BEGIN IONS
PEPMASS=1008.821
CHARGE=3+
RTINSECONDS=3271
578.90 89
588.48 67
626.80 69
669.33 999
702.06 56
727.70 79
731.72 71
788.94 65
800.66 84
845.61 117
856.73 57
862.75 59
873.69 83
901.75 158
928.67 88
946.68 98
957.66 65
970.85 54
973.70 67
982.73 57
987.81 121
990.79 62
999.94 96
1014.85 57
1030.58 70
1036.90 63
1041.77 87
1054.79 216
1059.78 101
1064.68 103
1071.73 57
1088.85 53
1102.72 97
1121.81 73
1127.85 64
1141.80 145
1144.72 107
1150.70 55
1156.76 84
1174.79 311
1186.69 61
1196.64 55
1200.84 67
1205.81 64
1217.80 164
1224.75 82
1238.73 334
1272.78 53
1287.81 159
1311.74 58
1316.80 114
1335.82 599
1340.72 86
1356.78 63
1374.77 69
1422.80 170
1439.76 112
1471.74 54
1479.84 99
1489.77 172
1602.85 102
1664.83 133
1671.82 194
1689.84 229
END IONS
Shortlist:
- SVYHTQETLDISDLSPPSPTETPQEPR (99%)
PTMs: none
Calculated monoisotopic mass: 3023.4360 Da
Bond coverage: 15 of 26
Neutral mass: 3023.441 Da
Order taken from the database: S1-T5, Q6-T8, T22-R27
Identified fragments: 1335.82 -> y12+, 1238.73 -> y11+, 1174.79 -> b10+, 1689.84 -> b15+, 1054.79 -> y9+, 1489.77 -> b13+, 1422.80 -> y13+, 1287.81 -> b11+, 1141.80 -> y10+, 845.61 -> b7+ or b15++, 1602.85 -> b14+, 1059.78 -> b9+, 946.68 -> b8+, 928.67 -> b8-H2O+, 1041.77 -> b9-H2O+, 1156.76 -> b10-H2O+, 727.70 -> y6+, 1374.77 -> b12+, 588.48 -> b5+, 957.66 -> y8+, 1356.78 -> b12-H2O+, 856.73 -> y7+

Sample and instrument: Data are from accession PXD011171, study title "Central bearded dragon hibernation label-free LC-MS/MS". The sample was obtained from Pogona vitticeps. Protease used: trypsin. The spectra were recorded on Orbitrap Fusion Lumos. Fragment masses are of low resolution, good to about 0.5 m/z.